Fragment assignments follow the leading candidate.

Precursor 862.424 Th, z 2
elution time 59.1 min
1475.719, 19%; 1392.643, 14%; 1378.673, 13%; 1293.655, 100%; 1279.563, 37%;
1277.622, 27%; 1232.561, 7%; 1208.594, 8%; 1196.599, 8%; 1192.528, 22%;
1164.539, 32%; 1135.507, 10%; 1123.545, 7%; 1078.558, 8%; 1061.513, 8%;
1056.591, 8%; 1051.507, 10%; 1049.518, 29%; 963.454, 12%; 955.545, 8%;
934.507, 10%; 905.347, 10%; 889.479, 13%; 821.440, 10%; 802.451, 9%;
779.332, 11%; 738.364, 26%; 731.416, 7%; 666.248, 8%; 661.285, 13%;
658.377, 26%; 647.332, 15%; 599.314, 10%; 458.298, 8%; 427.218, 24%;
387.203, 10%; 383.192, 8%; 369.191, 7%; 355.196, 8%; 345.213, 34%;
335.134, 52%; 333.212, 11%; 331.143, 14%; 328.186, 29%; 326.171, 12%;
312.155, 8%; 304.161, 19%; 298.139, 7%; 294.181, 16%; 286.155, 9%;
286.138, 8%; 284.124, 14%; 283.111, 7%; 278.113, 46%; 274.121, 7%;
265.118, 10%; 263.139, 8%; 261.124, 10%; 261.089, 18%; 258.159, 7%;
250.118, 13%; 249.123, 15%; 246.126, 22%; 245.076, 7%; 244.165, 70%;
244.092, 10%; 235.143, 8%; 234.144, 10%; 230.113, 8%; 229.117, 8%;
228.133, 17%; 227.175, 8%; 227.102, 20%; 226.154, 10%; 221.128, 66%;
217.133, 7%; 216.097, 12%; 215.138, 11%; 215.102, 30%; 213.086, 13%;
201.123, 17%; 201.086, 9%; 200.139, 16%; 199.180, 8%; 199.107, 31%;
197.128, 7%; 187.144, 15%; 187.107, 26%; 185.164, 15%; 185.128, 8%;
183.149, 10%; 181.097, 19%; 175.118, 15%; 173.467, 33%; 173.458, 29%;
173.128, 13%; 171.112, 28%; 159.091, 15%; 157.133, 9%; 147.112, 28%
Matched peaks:
ion	m/z
y1	147.112
a2	221.128
y2-H2O	226.154
y2	244.165
b2	249.123
y3-NH3	328.186
y3	345.213
int C(+57.02)IL	387.203
int PTLD	427.218
y4	458.298
y6	731.416
y13++	738.364
y7	802.451
y8	889.479
y9	1049.518
y10	1164.539
y11	1277.622
y12	1378.673
y13	1475.719
Proposed peptides: {"TFPTLDC(+57.02)SAC(+57.02)ILTPK": "99%"}
Chemical formula: C75H122N18O24S2; Calculated mass: 1722.8321 Da; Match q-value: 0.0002; Observed mass: 1722.833 Da

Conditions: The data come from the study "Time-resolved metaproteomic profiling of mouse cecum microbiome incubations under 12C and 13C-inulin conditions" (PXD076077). Digestion was done with trypsin. Fragmentation: HCD; instrument: Orbitrap Fusion.